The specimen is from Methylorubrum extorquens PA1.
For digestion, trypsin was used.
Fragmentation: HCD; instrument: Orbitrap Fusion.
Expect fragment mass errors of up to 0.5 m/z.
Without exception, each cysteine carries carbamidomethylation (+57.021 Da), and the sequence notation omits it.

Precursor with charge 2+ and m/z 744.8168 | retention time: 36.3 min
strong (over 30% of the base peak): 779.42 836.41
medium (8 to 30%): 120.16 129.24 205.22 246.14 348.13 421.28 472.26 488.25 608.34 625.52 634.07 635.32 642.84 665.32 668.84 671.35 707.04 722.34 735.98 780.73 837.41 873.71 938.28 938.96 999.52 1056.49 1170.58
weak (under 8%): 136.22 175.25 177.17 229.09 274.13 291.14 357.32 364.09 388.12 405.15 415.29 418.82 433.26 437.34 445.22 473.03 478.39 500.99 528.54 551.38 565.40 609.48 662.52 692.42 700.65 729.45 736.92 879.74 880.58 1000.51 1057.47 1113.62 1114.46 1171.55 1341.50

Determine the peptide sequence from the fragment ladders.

The precursor is at m/z 744.8168, its charge is 2+, and its neutral mass is 1487.619 Da.

In the y series, reading runs from the C-terminus and begins at water plus a proton (19.018):
y1 175.25: +156.23 = R
y3 437.34: +262.09 = a gap (could be D + F, or D + M(+15.99), or M + M, or V + Y, in either order)
y(n) 551.38: +114.04 = possibly N, or G + G
y(n) 608.34: +56.96 = G
y(n) 665.32: +56.98 = G
y(n) 722.34: +57.02 = G
y(n) 779.42: +57.08 = G
y(n) 836.41: +56.99 = G
y(n) 999.52: +163.11 = Y
y(n) 1056.49: +56.97 = G
y(n) 1113.62: +57.13 = G
y(n) 1170.58: +56.96 = G
y(n) 1341.50: +170.92 = a gap (could be G + N, in either order)
Interval from the last y ion to the full peptide (MH+): 147.13 = F

For the b series, read from the N-terminus and start from a proton (1.007):
b2 205.22: +204.21 = a gap (could be F + G, or G + M(+15.99), in either order)
b(n) 433.26: +228.04 = a gap (could be D + L/I, or E + V, or M + P, or N + N, in either order)
b(n) 938.28: +505.02 = a gap, left open

From b 205.22, y 1341.50 and the neutral mass: 57.09 = G
From b 205.22, y 1170.58 and the neutral mass: 113.83 = possibly N, or G + G

Putting the steps together: FG<113.83>GGGYGGGGG<114.04><262.09>R. This is not a full sequence.

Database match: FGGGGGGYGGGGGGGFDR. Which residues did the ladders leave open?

The gap of 113.83 is GG, calculated 114.043.
The gap of 114.04 is GG, calculated 114.043.
The gap of 262.09 is FD, calculated 262.095.
Total: 1487.618 Da calculated, 1487.619 Da from the precursor.

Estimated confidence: 0.99
Peak assignments: 175.25 [y1], 437.34 [y3], 551.38 [y5], 608.34 [y6], 665.32 [y7], 722.34 [y8], 779.42 [y9], 836.41 [y10], 418.82 [y10^2], 999.52 [y11], 1056.49 [y12], 1113.62 [y13], 1170.58 [y14], 642.84 [y16^2], 1341.50 [y17], 671.35 [y17^2], 205.22 [b2], 433.26 [b6], 938.28 [b13], 415.29 [b6-H2O], 472.26 [b7-H2O], 635.32 [b8-H2O], 692.42 [b9-H2O], 177.17 [a2], 291.14 [a4], 348.13 [a5], 405.15 [a6], 735.98 [p-H2O^2], 136.22 [imm(Y)], 609.48 [y6 isotope], 837.41 [y10 isotope], 1000.51 [y11 isotope], 1057.47 [y12 isotope], 1114.46 [y13 isotope]